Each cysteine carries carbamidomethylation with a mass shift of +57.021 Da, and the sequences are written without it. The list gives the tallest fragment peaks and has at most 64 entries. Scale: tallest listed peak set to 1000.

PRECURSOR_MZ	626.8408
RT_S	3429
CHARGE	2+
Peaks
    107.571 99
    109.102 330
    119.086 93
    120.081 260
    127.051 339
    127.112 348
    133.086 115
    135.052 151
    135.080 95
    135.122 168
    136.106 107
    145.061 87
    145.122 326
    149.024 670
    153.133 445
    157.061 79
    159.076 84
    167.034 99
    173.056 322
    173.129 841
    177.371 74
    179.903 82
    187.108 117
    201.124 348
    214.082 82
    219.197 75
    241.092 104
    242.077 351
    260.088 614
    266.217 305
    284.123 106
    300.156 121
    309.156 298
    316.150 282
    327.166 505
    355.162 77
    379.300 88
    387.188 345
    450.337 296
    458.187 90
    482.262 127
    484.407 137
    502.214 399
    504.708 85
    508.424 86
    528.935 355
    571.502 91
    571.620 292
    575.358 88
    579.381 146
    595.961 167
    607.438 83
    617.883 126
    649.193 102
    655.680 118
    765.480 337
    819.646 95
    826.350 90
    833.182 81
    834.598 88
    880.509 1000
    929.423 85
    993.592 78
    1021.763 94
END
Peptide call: GDSLDSVEALIK(+6.02), probability 0.50; GDSLDSVEALLK(+6.02), probability 0.50
Assigned peaks under the best match: [(135.122, "y1-H2O"), (136.106, "y1-NH3"), (145.061, "a2"), (153.133, "y1"), (173.056, "b2"), (242.077, "b3-H2O"), (260.088, "b3"), (266.217, "y2"), (300.156, "int. VEA"), (316.150, "int. DSL"), (355.162, "b4-H2O"), (379.300, "y3"), (387.188, "int. SVEA"), (450.337, "y4"), (579.381, "y5"), (765.480, "y7"), (880.509, "y8"), (993.592, "y9")]

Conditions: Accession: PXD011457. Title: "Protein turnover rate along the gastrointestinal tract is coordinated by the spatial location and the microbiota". Sample species: Mus musculus. The sample: treatment: germ-free. The peptides result from digestion with trypsin. Peptides were fragmented with HCD.